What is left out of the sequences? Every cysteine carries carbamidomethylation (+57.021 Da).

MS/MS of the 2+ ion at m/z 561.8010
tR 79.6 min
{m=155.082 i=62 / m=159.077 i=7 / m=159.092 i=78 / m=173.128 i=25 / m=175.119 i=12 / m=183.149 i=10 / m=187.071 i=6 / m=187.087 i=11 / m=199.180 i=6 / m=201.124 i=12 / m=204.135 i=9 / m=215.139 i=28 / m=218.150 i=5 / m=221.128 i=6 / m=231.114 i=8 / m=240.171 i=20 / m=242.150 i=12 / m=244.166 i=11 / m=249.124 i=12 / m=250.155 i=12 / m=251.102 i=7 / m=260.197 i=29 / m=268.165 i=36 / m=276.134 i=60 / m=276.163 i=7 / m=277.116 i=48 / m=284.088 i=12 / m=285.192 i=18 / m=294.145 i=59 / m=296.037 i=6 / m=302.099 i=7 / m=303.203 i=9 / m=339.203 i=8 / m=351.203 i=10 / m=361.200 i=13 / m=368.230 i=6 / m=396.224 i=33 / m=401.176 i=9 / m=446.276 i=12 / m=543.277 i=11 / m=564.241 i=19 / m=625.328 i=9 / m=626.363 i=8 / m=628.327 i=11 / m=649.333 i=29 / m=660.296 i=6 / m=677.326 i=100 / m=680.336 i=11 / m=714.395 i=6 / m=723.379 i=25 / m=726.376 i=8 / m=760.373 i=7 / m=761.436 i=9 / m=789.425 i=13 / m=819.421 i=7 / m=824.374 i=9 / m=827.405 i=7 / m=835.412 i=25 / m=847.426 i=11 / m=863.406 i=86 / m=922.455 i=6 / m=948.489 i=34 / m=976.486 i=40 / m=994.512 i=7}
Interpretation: RDEYIWLK
Conf.: near certain, 99%
Elemental formula: C53H79N13O14
Protein: Adenylosuccinate synthetase (purA, O67321)
Protein positions: 415-422
Observed mass: 1121.587 Da
Residues whose order the peaks leave open: R1-E3
Annotated peaks: 677.33 b5; 863.41 b6; 159.09 immonium W; 976.49 b7; 948.49 y7-H2O; 260.20 y2; 649.33 a5; 835.41 a6; 564.24 b4; 446.28 y3; 401.18 b3; 660.30 b5-NH3

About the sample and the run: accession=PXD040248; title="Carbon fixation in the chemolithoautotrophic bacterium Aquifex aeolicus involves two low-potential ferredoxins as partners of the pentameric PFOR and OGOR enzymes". The specimen is from Aquifex aeolicus. Cells lysed, total soluble and membrane proteins solubilised in 5% SDS, trypsin digested on S-Trap micro columns; nano-LC C18 (EASY-spray) on Q Exactive Plus, top-10 data-dependent acquisition, Proteome Discoverer/Sequest search. Experimental condition: strain: VF5; material: cells; medium: SME mineral medium with thiosulfate under H2/CO2; time: late exponential phase; extract: total protein extract (5% SDS), S-Trap digestion. The proteins had been digested by trypsin. Fragment ions were generated by HCD.